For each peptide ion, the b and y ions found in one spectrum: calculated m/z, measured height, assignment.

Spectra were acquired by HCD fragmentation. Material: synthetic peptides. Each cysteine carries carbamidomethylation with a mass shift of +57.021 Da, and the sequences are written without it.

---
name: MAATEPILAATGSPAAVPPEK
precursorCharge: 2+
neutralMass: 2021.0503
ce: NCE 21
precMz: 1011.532
mz_values: [375.17,470.26,504.21,569.33,714.35,759.93,808.46,824.45,827.43,895.49,898.47,952.51,969.51,1053.56,1070.56,1124.59,1127.58,1195.63,1214.61,1308.72,1518.85,1552.80,1647.90]
intensity_values: [3.2,100.0,18.8,3.4,3.0,20.6,10.5,4.9,11.5,7.3,10.8,21.3,7.3,14.7,7.8,30.5,2.9,25.4,7.9,11.4,45.6,49.2,2.5]
assignment: ["b4","y4","b5","y5","b7","y16++","y8","y17++","b8","y9","b9","y10","b10","y11","b11","y12","b12","y13","b13","y14","y16","b17","y17"]

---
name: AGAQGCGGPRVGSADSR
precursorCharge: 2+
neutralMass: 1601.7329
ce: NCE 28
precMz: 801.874
mz_values: [175.12,200.10,262.15,377.18,448.22,529.77,592.27,638.30,1011.48,1155.53,1341.60,1428.63]
intensity_values: [4.4,2.5,95.1,2.2,1.5,1.8,3.0,1.8,1.7,1.4,100.0,1.4]
assignment: ["y1","b3","y2","y3","y4","y11++","y6","y13++","b11","b13","b15","b16"]

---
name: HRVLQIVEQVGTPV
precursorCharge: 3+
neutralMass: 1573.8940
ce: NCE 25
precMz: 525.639
mz_values: [118.09,215.14,316.19,317.69,374.23,423.77,488.29,552.32,601.85,630.36,634.38,680.89,747.46,846.53,975.57,1103.63]
intensity_values: [5.9,100.0,2.1,4.0,5.1,5.8,7.1,30.7,16.5,24.7,3.4,46.7,4.7,4.3,3.7,2.6]
assignment: ["y1","y2","y3","b5++","b6++","b7++","b8++","b9++","b10++","b11++","b5","b12++","b6","b7","b8","b9"]